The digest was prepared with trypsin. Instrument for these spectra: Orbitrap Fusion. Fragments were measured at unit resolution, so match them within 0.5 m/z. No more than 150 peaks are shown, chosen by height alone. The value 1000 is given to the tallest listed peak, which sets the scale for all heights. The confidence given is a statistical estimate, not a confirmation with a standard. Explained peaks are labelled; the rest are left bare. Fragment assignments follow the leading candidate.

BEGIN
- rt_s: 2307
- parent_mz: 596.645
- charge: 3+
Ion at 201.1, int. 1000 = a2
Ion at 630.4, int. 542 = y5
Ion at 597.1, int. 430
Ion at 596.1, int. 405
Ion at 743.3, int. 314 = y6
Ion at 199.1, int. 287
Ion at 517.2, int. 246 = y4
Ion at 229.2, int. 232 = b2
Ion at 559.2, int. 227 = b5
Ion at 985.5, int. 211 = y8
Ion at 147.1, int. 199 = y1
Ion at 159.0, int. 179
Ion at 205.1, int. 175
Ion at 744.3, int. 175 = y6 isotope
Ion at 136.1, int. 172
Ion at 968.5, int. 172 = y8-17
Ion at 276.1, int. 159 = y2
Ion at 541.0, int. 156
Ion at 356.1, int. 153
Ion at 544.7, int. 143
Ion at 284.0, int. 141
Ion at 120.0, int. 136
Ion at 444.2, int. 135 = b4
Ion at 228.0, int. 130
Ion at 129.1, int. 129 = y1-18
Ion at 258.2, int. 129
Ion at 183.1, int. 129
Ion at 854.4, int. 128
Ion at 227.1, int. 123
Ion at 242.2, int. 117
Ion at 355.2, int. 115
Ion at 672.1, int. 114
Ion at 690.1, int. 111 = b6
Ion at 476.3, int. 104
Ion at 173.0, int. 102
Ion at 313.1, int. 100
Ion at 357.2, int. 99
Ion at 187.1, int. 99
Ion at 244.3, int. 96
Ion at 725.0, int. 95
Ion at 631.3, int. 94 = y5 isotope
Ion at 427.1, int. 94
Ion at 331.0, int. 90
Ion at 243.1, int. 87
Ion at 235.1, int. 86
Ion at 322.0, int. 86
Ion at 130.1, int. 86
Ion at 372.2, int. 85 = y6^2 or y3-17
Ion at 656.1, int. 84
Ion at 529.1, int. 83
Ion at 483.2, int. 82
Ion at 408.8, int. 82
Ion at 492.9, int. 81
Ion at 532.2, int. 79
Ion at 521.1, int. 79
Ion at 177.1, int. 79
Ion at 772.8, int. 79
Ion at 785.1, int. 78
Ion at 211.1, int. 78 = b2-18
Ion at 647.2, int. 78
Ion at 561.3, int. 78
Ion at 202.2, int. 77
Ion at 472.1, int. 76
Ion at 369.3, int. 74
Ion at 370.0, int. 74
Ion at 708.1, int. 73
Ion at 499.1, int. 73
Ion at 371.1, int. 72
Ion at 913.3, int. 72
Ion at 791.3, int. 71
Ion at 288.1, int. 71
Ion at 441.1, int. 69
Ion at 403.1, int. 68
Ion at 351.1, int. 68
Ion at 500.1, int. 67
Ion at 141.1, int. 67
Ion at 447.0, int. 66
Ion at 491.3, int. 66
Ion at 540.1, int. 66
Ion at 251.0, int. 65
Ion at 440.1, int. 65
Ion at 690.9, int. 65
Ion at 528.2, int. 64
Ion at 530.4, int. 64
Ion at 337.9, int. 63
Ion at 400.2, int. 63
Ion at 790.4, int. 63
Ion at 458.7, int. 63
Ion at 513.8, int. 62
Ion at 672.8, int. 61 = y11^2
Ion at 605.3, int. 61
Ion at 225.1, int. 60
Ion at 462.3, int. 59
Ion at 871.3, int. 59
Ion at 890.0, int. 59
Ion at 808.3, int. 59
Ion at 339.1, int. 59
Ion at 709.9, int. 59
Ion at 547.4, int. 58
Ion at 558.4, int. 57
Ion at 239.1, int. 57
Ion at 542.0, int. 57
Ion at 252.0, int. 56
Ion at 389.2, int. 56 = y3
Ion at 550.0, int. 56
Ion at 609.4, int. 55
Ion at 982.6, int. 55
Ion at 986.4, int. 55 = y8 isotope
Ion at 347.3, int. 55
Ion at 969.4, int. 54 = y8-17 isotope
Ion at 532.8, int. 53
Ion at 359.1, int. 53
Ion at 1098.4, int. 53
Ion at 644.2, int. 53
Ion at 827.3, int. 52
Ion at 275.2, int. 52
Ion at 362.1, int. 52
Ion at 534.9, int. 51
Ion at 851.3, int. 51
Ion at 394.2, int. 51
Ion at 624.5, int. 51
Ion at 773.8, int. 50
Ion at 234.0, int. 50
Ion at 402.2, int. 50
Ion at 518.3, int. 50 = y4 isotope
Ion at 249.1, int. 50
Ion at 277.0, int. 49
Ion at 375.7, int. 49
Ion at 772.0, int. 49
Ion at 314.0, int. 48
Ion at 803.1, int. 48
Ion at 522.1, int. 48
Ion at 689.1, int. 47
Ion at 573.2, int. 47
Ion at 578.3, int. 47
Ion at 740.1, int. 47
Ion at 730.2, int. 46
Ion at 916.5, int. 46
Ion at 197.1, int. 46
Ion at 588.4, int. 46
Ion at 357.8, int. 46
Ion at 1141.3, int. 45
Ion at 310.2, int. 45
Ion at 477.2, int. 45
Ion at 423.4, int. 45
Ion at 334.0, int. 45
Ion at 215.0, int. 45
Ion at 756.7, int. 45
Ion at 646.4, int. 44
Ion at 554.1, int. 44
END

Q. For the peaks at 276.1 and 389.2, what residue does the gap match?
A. Peak-to-peak difference 113.1; matches leucine or isoleucine (L/I), residue mass 113.1.

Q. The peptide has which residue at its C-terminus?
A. K = lysine.

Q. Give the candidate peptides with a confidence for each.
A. DIQSDMLNQLLQLEK 99%

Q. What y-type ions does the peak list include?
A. y1, y2, y3, y4, y5, y6, y8 and y11.

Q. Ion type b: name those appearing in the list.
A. b2, b4, b5 and b6.

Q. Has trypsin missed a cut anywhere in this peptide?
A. None were missed.

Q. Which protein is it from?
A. MPN domain-containing protein CG4751 (CG4751, Q9VKJ1, Drosophila melanogaster), residues 1132 to 1146.